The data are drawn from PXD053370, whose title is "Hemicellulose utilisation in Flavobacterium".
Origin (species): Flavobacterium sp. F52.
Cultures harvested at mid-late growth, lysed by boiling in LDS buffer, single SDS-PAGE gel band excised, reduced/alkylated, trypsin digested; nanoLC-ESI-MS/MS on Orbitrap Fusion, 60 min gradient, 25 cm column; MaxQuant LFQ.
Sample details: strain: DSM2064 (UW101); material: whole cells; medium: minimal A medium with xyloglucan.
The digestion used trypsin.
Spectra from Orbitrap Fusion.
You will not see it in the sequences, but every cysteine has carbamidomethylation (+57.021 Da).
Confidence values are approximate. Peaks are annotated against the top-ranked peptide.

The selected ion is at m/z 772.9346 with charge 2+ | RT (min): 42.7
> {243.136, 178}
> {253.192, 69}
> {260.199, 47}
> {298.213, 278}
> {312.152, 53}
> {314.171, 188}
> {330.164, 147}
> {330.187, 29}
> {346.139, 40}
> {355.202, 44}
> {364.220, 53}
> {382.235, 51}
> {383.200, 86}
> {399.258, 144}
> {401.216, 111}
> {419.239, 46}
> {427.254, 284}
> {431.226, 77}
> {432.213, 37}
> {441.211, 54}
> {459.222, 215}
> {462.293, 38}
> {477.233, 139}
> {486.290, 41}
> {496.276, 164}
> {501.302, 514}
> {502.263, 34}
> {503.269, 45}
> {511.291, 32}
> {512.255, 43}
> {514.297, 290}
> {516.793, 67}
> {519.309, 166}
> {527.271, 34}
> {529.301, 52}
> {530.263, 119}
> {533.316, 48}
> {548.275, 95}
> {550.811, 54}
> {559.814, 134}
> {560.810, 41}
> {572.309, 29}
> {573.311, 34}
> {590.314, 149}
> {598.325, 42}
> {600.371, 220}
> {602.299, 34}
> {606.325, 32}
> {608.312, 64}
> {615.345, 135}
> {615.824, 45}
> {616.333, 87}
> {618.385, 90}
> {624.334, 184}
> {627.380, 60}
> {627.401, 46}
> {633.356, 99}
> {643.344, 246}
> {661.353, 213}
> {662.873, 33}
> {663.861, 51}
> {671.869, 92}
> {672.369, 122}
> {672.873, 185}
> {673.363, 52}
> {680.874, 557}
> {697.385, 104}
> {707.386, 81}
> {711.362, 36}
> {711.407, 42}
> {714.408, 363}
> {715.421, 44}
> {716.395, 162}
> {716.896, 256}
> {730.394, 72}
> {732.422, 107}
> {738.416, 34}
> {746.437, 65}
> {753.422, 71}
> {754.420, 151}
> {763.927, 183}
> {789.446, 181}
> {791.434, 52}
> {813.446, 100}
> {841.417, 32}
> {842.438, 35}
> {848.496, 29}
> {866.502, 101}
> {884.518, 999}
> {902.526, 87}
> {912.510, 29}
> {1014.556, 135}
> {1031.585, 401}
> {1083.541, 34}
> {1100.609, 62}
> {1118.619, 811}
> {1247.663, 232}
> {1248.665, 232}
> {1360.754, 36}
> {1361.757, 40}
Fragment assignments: 590.314 = y5+ | 661.353 = y6+ | 789.446 = y7+ | 902.526 = y8+ | 530.263 = b4+ | 643.344 = b5+ | 884.518 = b7+ | 572.309 = y5-H2O+ | 512.255 = b4-H2O+ | 738.416 = b6-H2O+ | 866.502 = b7-H2O+ | 763.927 = precursor-H2O++
Top candidate: [Acetyl]-MKDIILKAENISK 0.85
Mods: acetylation on the N-terminus; Theoretical neutral mass: 1543.8644 Da; Precursor mass error: -6.3 ppm; Share of listed intensity explained: 19%; Cleavages seen: 5 of 12; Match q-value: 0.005; Precursor neutral mass: 1543.855 Da; Order not shown by the fragments: M1-I4, E9-K13